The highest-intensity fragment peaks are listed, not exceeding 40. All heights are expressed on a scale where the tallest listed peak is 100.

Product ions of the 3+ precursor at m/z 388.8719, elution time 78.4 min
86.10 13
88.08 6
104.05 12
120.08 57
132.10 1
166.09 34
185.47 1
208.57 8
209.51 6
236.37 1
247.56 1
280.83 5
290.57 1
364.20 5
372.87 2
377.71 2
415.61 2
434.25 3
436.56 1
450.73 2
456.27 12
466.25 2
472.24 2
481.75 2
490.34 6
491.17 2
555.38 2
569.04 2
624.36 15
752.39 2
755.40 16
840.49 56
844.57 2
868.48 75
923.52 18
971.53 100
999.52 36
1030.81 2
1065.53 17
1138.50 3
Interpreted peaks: y1 = 166.09; y8 = 1065.53; b5 = 624.36; b6 = 755.40; b7 = 868.48; b8 = 999.52; a7 = 840.49; a8 = 971.53; imm(L/I) = 86.10; imm(M) = 104.05; imm(F) = 120.08
Proposed sequence: VPRDRMLMF
Probability correct: 0.95
Calculated mass: 1163.5944 Da
Precursor error: -0.4 ppm
Bonds covered: 5 of 8
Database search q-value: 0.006
Neutral mass: 1163.594 Da

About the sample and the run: Species of origin: Homo sapiens. Conditions of this sample: material: lung tumor tissue; clinical group: non-small cell lung carcinoma; extract: MHC class I immunoprecipitation (W6/32), eluted peptides. Protease treatment was omitted before the peptides were measured. Data acquired on orbitrap.